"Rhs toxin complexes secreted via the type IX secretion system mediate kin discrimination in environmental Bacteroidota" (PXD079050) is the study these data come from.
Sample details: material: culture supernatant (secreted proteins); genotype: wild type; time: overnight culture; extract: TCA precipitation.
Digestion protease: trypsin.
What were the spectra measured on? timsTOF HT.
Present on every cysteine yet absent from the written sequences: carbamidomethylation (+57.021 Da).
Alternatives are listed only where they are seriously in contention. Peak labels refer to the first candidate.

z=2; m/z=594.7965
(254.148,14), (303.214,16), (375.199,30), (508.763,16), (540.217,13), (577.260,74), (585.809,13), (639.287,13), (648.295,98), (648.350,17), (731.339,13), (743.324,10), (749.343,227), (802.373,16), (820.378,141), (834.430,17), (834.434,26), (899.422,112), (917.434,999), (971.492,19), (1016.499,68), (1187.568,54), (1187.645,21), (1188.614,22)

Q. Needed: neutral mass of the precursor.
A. 1187.578 Da, where the mass equals 2 times (m/z − 1.00728).

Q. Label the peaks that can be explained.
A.
ion	m/z
y3	375.199
y5	577.260
y6	648.295
y7	749.343
y8	820.378
y9	917.434
y10	1016.499
y7-H2O	731.339
y8-H2O	802.373
y9-H2O	899.422
b3-H2O	254.148

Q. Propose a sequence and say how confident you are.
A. ATVPATASDAER
Estimated probability: 0.99
Alternatives: n/a